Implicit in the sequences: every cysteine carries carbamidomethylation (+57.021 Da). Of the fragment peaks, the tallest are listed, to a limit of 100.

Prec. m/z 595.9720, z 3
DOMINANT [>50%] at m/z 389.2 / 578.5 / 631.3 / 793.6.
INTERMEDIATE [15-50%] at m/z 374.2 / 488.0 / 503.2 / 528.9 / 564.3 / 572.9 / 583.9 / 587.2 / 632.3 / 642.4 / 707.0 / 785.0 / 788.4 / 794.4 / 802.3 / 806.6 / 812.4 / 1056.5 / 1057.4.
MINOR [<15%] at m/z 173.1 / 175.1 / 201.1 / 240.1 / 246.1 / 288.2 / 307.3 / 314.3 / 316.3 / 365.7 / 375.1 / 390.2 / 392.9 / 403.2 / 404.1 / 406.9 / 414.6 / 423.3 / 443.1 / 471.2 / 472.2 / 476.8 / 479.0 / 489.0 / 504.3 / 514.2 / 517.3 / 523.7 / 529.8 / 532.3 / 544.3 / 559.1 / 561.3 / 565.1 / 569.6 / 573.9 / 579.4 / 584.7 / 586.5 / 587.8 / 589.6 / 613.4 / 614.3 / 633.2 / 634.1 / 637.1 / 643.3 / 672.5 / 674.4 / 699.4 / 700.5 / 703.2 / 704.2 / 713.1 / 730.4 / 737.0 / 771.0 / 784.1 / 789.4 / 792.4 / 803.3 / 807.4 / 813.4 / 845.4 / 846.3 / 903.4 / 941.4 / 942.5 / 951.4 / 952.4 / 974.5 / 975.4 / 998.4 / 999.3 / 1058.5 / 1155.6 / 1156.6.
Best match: TVIEAQGIEDVQEQAR [0.99]
Modified residues: none | Calculated monoisotopic mass: 1784.8905 Da | Bonds covered: 14 of 15 | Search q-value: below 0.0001 | Measured neutral mass: 1784.894 Da
Peaks accounted for:
ion	m/z
y1	175.1
y2	246.1
y3	374.2
y4	503.2
y5	631.3
y5^2	316.3
y6	730.4
y6^2	365.7
y7	845.4
y7^2	423.3
y8	974.5
y8^2	488.0
y9^2	544.3
y10^2	572.9
y11^2	637.1
y12^2	672.5
y13^2	737.0
y14^2	793.6
b2	201.1
b3	314.3
b4	443.1
b5	514.2
b7	699.4
b8	812.4
b8^2	406.9
b9	941.4
b9^2	471.2
b10	1056.5
b10^2	528.9
b11	1155.6
b11^2	578.5
b13^2	707.0
b14^2	771.0
b15^2	806.6
a2	173.1
b12^2 or b6	642.4
y4 13C	504.3
y5 13C	632.3
b7 13C	700.5
b8 13C	813.4
y7 13C	846.3
b9 13C	942.5
y8 13C	975.4
b10 13C	1057.4
b11 13C	1156.6

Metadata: In terms of species, the sample is from Eubacterium limosum. Conditions of this sample: strain: ATCC 8486; genome: CP019962.1; material: cells; treatment: gamma-butyrobetaine as growth substrate; dose: 50 mM; medium: defined anaerobic low salt medium. Proteolysis was carried out with trypsin. Data were collected on Orbitrap Fusion. MS2 resolution: low (0.5 m/z tolerance).